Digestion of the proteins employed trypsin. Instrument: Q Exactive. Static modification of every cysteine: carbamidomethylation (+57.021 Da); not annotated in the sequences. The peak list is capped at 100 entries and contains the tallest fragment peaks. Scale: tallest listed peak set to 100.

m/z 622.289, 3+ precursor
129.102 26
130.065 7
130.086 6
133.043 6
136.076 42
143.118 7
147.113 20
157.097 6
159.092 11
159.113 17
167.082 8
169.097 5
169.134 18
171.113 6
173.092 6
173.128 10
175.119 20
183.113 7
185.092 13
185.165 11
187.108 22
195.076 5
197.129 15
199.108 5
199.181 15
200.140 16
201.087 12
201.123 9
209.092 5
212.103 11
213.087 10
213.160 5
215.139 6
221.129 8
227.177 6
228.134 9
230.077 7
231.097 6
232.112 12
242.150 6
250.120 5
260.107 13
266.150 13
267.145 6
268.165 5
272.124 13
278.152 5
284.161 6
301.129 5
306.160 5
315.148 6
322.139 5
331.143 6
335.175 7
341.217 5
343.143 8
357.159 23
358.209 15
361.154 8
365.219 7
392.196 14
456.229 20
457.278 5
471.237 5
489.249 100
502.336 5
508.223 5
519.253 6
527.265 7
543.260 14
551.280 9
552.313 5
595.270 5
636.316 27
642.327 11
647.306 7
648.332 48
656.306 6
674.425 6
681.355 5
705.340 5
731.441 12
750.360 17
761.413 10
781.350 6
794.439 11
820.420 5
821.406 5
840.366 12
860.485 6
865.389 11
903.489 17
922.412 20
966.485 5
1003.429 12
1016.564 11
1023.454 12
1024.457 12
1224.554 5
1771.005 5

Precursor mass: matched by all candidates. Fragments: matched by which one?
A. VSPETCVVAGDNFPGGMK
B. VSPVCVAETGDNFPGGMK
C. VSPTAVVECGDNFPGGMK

Choice B, VSPVCVAETGDNFPGGMK.

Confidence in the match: secure, 99%
Assignments:
129.102	y1-H2O
130.086	y1-NH3
133.043	immonium C(cam)
147.113	y1
159.113	a2
169.097	b2-H2O
187.108	b2
212.103	int. PGG
266.150	b3-H2O
278.152	y2
284.161	b3
331.143	int. CVA
335.175	y3
343.143	int. PGGM
357.159	int. PVC
365.219	b4-H2O
392.196	y4
456.229	int. PVCV
489.249	y5
527.265	int. PVCVA
543.260	b5
636.316	y6
642.327	b6
656.306	int. PVCVAE
750.360	y7
865.389	y8
922.412	y9
1023.454	y10
1024.457	y10 isotope